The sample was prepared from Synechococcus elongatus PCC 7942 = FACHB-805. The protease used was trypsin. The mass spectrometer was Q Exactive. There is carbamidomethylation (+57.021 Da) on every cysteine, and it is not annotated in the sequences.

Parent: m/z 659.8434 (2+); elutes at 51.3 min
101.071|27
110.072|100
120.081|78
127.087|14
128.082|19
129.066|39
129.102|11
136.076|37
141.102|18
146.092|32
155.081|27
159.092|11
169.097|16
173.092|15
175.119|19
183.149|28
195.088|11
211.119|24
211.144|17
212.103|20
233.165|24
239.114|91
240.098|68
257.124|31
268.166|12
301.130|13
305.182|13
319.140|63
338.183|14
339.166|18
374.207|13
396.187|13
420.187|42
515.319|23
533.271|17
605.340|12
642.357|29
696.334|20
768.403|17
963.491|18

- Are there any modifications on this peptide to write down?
  The answer is no.

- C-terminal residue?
  Y = tyrosine.

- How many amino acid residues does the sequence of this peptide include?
  11 residues in total.

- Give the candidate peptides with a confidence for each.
  1. QQVGPLYITHY (firm, 99%)

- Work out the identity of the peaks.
  - 110.072: immonium H
- 239.114: b2-H2O
- 240.098: b2-NH3
- 319.140: y2
- 420.187: y3
- 136.076: immonium Y
- 257.124: b2
- 183.149: internal PL-CO
- 101.071: a1
- 155.081: internal GP
- 696.334: y5
- 339.166: b3-NH3
- 963.491: y8
- 533.271: y4
- 768.403: b7-H2O
- 211.144: internal PL
- 338.183: b3-H2O
- 127.087: internal GP-CO
- 301.130: y2-H2O
- 396.187: b4-NH3
- 374.207: internal PLY
- 605.340: b6-H2O
- 268.166: internal GPL

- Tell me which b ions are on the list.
  b2.

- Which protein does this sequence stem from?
  Hydrophobe/amphiphile efflux-1 HAE1 (Synpcc7942_2369, Q31KM0), residues 812 to 822; the same sequence is also encoded elsewhere (other genes: 1).

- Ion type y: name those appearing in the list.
  y2, y3, y4, y5 and y8.